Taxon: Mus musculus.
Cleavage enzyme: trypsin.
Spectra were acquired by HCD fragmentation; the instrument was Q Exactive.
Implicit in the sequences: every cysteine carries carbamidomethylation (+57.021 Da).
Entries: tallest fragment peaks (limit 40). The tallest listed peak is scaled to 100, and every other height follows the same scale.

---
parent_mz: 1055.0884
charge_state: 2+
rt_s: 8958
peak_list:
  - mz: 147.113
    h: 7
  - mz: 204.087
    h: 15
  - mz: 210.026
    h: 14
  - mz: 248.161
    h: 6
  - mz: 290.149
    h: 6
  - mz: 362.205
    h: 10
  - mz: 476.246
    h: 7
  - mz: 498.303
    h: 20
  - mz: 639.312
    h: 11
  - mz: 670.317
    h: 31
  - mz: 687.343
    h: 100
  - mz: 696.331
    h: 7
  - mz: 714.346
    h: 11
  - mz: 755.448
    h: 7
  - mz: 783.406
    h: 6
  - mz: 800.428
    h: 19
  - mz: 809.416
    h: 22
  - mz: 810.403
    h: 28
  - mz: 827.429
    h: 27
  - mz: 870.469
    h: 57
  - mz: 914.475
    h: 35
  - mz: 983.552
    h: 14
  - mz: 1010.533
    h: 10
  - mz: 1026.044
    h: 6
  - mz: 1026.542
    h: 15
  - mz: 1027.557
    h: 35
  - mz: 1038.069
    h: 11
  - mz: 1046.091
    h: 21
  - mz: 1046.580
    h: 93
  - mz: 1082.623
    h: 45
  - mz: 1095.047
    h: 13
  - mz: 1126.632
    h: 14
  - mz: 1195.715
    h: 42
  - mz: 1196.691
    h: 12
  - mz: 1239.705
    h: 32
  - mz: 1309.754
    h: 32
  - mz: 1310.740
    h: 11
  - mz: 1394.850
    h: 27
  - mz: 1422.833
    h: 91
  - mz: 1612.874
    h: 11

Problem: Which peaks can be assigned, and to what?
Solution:
- y1, 147.113
- y2, 248.161
- y3, 362.205
- y4, 476.246
- y6, 687.343
- y7, 800.428
- y8, 914.475
- y9, 1027.557
- y10, 1126.632
- y11, 1239.705
- b4, 498.303
- b7, 755.448
- b8, 870.469
- b9, 983.552
- b10, 1082.623
- b11, 1195.715
- b12, 1309.754
- b13, 1422.833
- y6-NH3, 670.317
- y7-NH3, 783.406
- y9-NH3, 1010.533
- p-H2O^2, 1046.091
- p-NH3^2, 1046.580

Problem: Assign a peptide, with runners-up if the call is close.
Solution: LIRDGSIDLVINLPNNNTK 99%

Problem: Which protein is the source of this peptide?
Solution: Carbamoyl-phosphate synthase [ammonia], mitochondrial (Cps1, Q8C196), residues 1426 to 1444.

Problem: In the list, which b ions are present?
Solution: b4, b7, b8, b9, b10, b11, b12 and b13.

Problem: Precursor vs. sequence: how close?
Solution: Calc. m/z 1055.0868, error +1.6 ppm.

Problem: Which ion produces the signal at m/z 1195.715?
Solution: That's b11 at m/z 1195.715, in other words the first 11 residues (LIRDGSIDLVI), charge 1+.